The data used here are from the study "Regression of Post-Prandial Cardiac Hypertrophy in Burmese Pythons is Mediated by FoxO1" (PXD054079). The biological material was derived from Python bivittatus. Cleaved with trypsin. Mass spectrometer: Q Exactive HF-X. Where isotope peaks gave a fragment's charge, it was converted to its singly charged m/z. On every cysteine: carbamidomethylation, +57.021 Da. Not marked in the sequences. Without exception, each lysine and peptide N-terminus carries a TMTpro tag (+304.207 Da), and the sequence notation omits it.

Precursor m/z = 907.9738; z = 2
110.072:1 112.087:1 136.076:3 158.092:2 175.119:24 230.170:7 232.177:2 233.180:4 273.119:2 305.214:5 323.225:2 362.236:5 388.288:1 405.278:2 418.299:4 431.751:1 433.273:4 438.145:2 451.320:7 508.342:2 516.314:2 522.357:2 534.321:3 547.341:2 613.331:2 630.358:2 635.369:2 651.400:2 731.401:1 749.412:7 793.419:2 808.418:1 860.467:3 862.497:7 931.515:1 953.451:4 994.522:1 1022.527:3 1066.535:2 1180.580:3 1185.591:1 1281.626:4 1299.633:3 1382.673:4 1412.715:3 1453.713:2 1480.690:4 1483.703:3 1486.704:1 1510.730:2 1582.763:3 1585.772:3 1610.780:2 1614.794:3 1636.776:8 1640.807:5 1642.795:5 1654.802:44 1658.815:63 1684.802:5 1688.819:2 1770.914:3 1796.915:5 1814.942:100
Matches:
  GATTNICYNLLDR [almost certain]
Modified residues: only the fixed ones
Formula: C71[13C]7H128N20[15N]2O25S
Mass error: +0.7 ppm
Intensity explained: 50%
Source protein: Propionate--CoA ligase (ACSS2, A0A9F3W016)
Protein's organism: Python bivittatus
Order not shown by the fragments: L11-D12
Explained peaks:
110.072 1 unassigned
112.087 1 R-NH3 immonium
136.076 3 Y immonium
158.092 2 y1-NH3
175.119 24 y1
230.170 7 unassigned
232.177 2 unassigned
233.180 4 unassigned
273.119 2 y2-NH3
305.214 5 whole tag
323.225 2 unassigned
362.236 5 b1
388.288 1 unassigned
405.278 2 a2
418.299 4 unassigned
431.751 1 unassigned
433.273 4 b2
438.145 2 internal CYN
451.320 7 unassigned
508.342 2 unassigned
516.314 2 y4
522.357 2 unassigned
534.321 3 b3
547.341 2 unassigned
613.331 2 y5-NH3
630.358 2 y5
635.369 2 b4
651.400 2 unassigned
731.401 1 b5-H2O
749.412 7 b5
793.419 2 y6
808.418 1 unassigned
860.467 3 unassigned
862.497 7 b6
931.515 1 unassigned
953.451 4 y7
994.522 1 unassigned
1022.527 3 b7
1066.535 2 y8
1180.580 3 y9
1185.591 1 b8
1281.626 4 y10
1299.633 3 b9
1382.673 4 y11
1412.715 3 b10
1453.713 2 y12
1480.690 4 unassigned
1483.703 3 unassigned
1486.704 1 unassigned
1510.730 2 unassigned
1582.763 3 unassigned
1585.772 3 unassigned
1610.780 2 unassigned
1614.794 3 unassigned
1636.776 8 unassigned
1640.807 5 unassigned
1642.795 5 unassigned
1654.802 44 unassigned
1658.815 63 unassigned
1684.802 5 unassigned
1688.819 2 unassigned
1770.914 3 unassigned
1796.915 5 unassigned
1814.942 100 prec